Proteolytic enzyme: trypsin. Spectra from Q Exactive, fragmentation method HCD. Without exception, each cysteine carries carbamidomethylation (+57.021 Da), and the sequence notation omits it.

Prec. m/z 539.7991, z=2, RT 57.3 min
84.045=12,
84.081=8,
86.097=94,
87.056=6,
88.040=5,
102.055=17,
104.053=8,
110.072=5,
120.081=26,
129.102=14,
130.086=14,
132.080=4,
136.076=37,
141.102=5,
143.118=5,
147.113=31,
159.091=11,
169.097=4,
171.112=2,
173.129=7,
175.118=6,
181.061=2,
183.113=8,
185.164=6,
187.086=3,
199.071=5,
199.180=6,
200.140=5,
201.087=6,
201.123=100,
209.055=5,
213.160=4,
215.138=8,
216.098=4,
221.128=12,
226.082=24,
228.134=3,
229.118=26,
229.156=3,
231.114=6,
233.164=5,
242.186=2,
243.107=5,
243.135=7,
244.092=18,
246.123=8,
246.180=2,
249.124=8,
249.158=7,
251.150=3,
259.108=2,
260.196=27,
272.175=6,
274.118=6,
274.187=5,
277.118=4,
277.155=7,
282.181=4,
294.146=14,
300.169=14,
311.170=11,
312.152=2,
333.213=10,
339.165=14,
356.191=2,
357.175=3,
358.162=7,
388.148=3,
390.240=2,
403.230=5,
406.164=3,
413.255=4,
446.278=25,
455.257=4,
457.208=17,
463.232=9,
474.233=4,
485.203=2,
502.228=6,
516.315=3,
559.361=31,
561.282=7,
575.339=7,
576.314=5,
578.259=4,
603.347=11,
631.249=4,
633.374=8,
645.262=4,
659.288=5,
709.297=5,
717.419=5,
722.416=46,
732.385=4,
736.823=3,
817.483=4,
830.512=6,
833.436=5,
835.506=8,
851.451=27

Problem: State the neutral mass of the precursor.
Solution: The m/z less the proton mass (1.00728), all multiplied by 2, is 1077.584 Da.

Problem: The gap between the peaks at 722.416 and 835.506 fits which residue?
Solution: They sit 113.090 apart, and that matches leucine or isoleucine (L/I) (residue mass 113.084).

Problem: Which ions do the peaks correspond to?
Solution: immonium E-18 at 84.045, immonium K-17 at 84.081, immonium L/I at 86.097, immonium N at 87.056, a1 at 102.055, y1-18 at 129.102, y1-17 at 130.086, immonium Y at 136.076, y1 at 147.113, immonium W at 159.091, a2 at 216.098, b2-18 at 226.082, y2-18 at 242.186, b2 at 244.092, y2 at 260.196, b3-18 at 339.165, b3 at 357.175, int LYL at 390.240, int LWL at 413.255, y3 at 446.278, b4-18 at 502.228, y4 at 559.361, int LYLW at 576.314, y5 at 722.416, y6 at 835.506

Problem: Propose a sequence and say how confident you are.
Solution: ENLYLWLK (99%)
Another precursor seems to contribute: VINQILTEMDGMGAK, charge 3, m/z 540.61; its peaks: b2 at 213.160, b4 at 455.257, y5 at 463.232, y6 at 578.259, y7 at 709.297